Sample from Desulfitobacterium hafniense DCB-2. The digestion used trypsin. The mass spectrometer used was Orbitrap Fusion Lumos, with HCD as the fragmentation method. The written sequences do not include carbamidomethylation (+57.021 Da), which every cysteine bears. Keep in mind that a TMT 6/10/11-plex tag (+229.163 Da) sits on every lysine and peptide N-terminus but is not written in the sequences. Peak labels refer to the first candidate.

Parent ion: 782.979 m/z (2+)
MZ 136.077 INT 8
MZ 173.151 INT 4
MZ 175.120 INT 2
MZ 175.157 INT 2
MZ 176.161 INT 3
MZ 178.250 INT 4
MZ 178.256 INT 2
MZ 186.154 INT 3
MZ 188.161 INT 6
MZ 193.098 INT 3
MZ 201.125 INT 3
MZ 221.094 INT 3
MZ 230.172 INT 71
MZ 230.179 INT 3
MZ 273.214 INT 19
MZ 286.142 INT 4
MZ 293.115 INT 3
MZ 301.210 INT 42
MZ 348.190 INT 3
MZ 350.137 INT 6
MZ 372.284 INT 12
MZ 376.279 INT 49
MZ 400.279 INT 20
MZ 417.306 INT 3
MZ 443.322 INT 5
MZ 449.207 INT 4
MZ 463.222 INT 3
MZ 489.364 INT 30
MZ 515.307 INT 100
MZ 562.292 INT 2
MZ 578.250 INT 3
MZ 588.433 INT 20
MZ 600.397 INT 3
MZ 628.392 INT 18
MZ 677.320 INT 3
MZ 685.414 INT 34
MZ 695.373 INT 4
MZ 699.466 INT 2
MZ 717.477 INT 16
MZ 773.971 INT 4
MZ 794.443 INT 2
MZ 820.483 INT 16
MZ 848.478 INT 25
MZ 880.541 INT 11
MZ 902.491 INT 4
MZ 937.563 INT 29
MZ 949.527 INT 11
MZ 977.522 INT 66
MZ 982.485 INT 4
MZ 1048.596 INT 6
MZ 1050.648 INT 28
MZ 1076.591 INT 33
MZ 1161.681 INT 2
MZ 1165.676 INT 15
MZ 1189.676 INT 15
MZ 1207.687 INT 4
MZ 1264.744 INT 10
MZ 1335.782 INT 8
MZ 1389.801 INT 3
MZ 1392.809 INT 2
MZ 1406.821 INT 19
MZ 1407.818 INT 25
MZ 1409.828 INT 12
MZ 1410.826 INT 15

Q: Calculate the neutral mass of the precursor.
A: M = (m/z − 1.00728) × 2 = 1563.943 Da.

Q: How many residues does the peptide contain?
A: It contains 10 residues.

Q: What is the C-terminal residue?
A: K (lysine).

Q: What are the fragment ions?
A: y1 376.28; y2 489.36; y3 588.43; y4 717.48; y5 880.54; y6 937.56; y7 1050.65; y8 1165.68; y9 1264.74; b1 301.21; b2 400.28; b3 515.31; b4 628.39; b5 685.41; b6 848.48; b7 977.52; b8 1076.59; b9 1189.68; y4-H2O 699.47; a1 273.21; a2 372.28; a4 600.40; a6 820.48; a7 949.53; a8 1048.60; a9 1161.68; precursor-H2O++ 773.97; int GY-CO 193.10; int GY 221.09; int DLG 286.14; int YE 293.12; int GYE 350.14; int DLGY 449.21; int LGYE 463.22; immonium Y 136.08; whole tag 230.17

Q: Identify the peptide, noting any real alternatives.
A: AVDLGYEVIK (0.99)

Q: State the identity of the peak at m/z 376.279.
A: Identity of m/z 376.279: y1 - the last residue (K), charge 1+.

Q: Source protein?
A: Uncharacterized protein (Dhaf_1039, B8FZM5), residues 26 to 35.